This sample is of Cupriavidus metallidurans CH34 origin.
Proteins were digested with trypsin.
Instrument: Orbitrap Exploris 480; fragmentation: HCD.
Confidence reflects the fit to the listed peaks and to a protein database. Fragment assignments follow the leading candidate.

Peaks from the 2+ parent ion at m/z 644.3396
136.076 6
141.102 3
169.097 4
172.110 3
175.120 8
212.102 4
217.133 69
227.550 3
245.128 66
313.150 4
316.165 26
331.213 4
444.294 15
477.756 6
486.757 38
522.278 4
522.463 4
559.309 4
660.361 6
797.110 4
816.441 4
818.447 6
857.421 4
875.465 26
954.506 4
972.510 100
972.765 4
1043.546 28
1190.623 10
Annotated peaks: int. AP-28 (141.10); int. AP (169.10); y1 (175.12); int. PGG (212.10); a2 (217.13); b2 (245.13); int. PGGT (313.15); b3 (316.17); y3 (331.21); y4 (444.29); y10-18(2+) (477.76); y10(2+) (486.76); y11(2+) (522.28); y5 (559.31); y6 (660.36); y8 (818.45); y9 (875.47); y10-18 (954.51); y10 (972.51); y11 (1043.55); y12 (1190.62)
First choice: PFAPGGTTDIVGR
Probability correct: 0.99
PTMs: none | Formula: C57H90N16O18 | Calculated monoisotopic mass: 1286.6619 Da | Share of listed intensity explained: 93% | Backbone bonds with an ion: 10 of 12 | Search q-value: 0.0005 | Protein match: Extra-cytoplasmic Solute Receptor protein (bug, Q1LR19) | Location: 38-50 | Measured neutral mass: 1286.665 Da | Termini: one end was not made by the enzyme | Residues the ladder does not order: G6-T7, V11-G12